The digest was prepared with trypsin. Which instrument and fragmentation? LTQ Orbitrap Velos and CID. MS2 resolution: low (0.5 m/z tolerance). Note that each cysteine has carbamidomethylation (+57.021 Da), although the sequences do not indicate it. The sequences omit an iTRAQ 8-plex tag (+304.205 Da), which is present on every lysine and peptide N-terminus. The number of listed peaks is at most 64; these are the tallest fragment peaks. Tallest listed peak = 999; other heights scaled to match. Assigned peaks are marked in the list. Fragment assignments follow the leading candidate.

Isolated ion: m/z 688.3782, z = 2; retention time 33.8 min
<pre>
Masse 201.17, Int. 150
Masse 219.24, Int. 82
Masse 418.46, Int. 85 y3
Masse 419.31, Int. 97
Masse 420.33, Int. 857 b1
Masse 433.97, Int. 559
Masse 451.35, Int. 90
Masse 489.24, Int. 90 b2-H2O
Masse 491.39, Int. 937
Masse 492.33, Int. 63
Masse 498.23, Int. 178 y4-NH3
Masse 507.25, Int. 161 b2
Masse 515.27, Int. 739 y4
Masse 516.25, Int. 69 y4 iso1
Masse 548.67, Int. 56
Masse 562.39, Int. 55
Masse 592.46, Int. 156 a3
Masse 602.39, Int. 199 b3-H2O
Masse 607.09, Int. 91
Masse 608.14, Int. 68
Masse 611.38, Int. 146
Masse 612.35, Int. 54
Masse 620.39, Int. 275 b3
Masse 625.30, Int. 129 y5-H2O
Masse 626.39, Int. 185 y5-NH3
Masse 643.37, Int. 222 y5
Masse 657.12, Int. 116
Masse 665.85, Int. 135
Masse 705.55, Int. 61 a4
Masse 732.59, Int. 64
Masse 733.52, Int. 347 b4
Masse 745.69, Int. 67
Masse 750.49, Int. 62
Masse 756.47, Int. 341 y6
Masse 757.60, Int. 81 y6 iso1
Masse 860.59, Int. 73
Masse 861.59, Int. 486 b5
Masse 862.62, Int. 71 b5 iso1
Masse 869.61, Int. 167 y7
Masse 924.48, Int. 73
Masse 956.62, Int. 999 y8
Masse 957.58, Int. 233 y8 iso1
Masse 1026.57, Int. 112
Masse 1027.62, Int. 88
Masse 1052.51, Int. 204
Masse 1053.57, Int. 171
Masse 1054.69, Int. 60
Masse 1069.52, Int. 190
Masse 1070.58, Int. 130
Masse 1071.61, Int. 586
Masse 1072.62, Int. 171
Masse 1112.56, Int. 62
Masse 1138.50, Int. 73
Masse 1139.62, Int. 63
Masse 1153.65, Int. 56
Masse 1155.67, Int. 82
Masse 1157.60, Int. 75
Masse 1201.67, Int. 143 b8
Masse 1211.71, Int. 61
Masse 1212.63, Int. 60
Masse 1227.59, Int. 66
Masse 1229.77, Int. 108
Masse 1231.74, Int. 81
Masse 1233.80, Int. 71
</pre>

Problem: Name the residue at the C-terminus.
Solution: Arginine (R).

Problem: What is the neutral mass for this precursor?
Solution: Applying (m/z − 1.00728) × 2 yields 1374.742 Da.

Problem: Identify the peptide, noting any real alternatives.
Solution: DSLIQPQDR
ID confidence: 0.99

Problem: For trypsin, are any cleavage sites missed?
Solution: Missed sites: 0.